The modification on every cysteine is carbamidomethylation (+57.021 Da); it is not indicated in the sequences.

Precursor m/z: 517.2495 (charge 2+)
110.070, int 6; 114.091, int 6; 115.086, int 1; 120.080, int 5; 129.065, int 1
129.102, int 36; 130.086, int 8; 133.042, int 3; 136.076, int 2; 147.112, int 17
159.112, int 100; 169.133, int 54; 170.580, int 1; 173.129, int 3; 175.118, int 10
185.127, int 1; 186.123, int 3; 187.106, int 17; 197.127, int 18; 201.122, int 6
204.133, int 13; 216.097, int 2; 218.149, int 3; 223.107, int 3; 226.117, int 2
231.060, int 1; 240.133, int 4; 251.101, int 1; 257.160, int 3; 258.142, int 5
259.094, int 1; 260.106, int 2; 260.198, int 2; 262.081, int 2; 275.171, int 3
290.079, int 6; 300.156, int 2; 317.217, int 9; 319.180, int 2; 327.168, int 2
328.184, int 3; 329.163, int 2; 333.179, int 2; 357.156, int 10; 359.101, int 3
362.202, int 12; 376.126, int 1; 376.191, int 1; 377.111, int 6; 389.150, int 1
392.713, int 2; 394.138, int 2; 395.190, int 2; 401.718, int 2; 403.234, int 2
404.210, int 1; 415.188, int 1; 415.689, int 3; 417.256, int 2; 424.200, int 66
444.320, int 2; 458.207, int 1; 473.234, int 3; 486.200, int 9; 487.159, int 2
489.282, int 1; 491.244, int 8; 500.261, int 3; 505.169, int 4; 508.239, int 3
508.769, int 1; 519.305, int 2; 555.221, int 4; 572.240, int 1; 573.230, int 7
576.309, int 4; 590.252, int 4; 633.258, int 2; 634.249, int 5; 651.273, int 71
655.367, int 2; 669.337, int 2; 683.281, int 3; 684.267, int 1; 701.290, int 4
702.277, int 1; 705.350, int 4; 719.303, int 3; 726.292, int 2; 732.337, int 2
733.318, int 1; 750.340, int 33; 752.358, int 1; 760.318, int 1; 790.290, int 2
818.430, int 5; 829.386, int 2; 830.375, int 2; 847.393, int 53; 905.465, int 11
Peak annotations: y1 147.11, y2 275.17, y3 362.20, y4 491.24, y5 651.27, y6 750.34, y7 847.39, y7(2+) 424.20, b2 187.11, y1-H2O 129.10, y1-NH3 130.09, y2-H2O 257.16, y2-NH3 258.14, y4-H2O 473.23, y5-H2O 633.26, y5-NH3 634.25, y6-H2O 732.34, y6-NH3 733.32, y7-H2O 829.39, y7-NH3 830.38, y7-NH3(2+) 415.69, a2 159.11, parent-H2O(2+) 508.24, internal VP-CO 169.13, internal VP 197.13, internal SQ 216.10, internal VC 260.11, internal CE 290.08, internal PVC 357.16, internal CES-H2O 359.10, internal CES 377.11, internal VCE 389.15, internal PVCE 486.20, internal CESQ 505.17, internal PVCES 573.23, internal PVCESQ 701.29, immonium C(cam) 133.04
Sequences that fit:
1. SVPVCESQK 0.99
Formula: C42H72N12O16S; Theoretical neutral mass: 1032.4910 Da; Precursor mass error: -6.3 ppm; Explained intensity: 76%; Cleavages seen: 7 of 8; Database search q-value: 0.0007; Protein: Chromosome alignment-maintaining phosphoprotein 1 (CHAMP1, Q96JM3); Observed mass: 1032.484 Da; Order not fixed by the main ion series: S1-V2

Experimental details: The biological material was derived from Homo sapiens. Sample details: strain: A549; material: cell lysate immunoprecipitate; genotype: FGFR3 overexpression; extract: anti-FLAG immunoprecipitation. The protein sample was treated with trypsin for digestion. Tandem mass spectra were obtained on Orbitrap Exploris 480 by means of HCD fragmentation.